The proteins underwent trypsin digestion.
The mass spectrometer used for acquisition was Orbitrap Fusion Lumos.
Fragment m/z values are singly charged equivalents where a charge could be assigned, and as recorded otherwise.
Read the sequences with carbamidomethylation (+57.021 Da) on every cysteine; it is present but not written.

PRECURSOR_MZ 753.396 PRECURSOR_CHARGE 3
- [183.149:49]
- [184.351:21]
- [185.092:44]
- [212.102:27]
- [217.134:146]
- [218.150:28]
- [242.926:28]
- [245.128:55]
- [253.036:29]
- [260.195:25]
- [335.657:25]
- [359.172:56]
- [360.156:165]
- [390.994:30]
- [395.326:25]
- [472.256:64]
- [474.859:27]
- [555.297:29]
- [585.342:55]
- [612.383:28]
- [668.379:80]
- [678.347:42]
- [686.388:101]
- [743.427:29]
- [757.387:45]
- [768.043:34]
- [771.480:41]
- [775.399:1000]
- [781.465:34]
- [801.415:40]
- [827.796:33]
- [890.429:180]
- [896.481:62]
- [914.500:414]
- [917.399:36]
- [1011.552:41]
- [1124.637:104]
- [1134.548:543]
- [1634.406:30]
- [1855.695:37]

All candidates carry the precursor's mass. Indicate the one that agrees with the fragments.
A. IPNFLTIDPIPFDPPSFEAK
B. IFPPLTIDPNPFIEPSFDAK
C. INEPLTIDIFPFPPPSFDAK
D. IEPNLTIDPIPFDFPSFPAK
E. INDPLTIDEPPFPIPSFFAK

Option A.

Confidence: confident
Peak annotations: 218.150 [y2]; 678.347 [y6]; 775.399 [y7]; 890.429 [y8]; 1134.548 [y10]; 472.256 [b4]; 585.342 [b5]; 686.388 [b6]; 914.500 [b8]; 1011.552 [b9]; 1124.637 [b10]; 757.387 [y7-H2O]; 668.379 [b6-H2O]; 781.465 [b7-H2O]; 896.481 [b8-H2O]; 183.149 [a2]; 185.092 [internal PS]; 212.102 [internal PN]; 217.134 [internal PF-CO]; 245.128 [internal PF]; 359.172 [internal PNF]; 360.156 [internal PFD]